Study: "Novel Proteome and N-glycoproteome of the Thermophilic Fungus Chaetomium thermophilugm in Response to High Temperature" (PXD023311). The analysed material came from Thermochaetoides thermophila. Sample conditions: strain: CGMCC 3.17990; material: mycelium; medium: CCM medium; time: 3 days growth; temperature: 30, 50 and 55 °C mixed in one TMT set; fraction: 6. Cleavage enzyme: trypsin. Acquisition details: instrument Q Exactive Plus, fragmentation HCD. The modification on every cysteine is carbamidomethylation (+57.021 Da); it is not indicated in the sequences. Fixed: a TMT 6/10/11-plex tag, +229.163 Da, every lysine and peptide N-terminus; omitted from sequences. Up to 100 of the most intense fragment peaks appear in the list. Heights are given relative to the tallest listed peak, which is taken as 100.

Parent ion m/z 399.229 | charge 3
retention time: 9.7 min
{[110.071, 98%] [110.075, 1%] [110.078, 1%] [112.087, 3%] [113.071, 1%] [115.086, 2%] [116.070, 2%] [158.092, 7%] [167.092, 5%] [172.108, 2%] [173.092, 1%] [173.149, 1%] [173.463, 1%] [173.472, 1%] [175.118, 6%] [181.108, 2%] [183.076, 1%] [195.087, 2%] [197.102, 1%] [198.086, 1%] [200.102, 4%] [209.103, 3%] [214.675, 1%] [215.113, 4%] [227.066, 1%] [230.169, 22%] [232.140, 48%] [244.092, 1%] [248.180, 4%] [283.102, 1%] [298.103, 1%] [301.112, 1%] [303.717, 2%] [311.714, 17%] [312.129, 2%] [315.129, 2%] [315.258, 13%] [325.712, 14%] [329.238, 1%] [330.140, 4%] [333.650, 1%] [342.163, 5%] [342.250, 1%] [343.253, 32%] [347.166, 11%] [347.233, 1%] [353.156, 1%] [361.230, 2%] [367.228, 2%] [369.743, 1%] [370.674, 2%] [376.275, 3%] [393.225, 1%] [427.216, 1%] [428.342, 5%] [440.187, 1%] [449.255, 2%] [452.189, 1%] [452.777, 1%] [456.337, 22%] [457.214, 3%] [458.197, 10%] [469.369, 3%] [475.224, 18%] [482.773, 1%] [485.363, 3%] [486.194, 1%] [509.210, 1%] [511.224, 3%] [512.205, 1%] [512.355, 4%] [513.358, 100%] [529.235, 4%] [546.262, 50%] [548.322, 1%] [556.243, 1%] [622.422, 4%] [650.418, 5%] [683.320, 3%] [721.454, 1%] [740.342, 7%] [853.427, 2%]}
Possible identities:
#1 LIGHAQN[Deamidated]GR, probability 99%
Modified residues: deamidation on N7 | Calculated monoisotopic mass: 1194.6672 Da | Intensity explained: 88% | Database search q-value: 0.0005 | Source protein: Putative calcium ion binding protein (CTHT_0015240, G0S1Y0) | Position in protein: 83-91 | Order not fixed by the main ion series: none
Assignments: [(175.118, "y1"), (232.140, "y2"), (347.166, "y3"), (475.224, "y4"), (546.262, "y5"), (683.320, "y6"), (342.163, "y6++"), (740.342, "y7"), (370.674, "y7++"), (853.427, "y8"), (427.216, "y8++"), (343.253, "b1"), (456.337, "b2"), (513.358, "b3"), (650.418, "b4"), (325.712, "b4++"), (721.454, "b5"), (361.230, "b5++"), (482.773, "b7++"), (158.092, "y1-NH3"), (215.113, "y2-NH3"), (330.140, "y3-NH3"), (457.214, "y4-H2O"), (458.197, "y4-NH3"), (529.235, "y5-NH3"), (333.650, "y6-NH3++"), (315.258, "a1"), (428.342, "a2"), (485.363, "a3"), (622.422, "a4"), (393.225, "precursor-H2O+++"), (167.092, "int. GH-CO"), (172.108, "int. AQ-CO"), (181.108, "int. HA-CO"), (195.087, "int. GH"), (200.102, "int. AQ"), (209.103, "int. HA"), (244.092, "int. QN[Deamidated]"), (301.112, "int. QN[Deamidated]G"), (315.129, "int. AQN[Deamidated]"), (452.189, "int. HAQN[Deamidated]"), (110.071, "H immonium"), (112.087, "R-NH3 immonium"), (230.169, "intact tag")]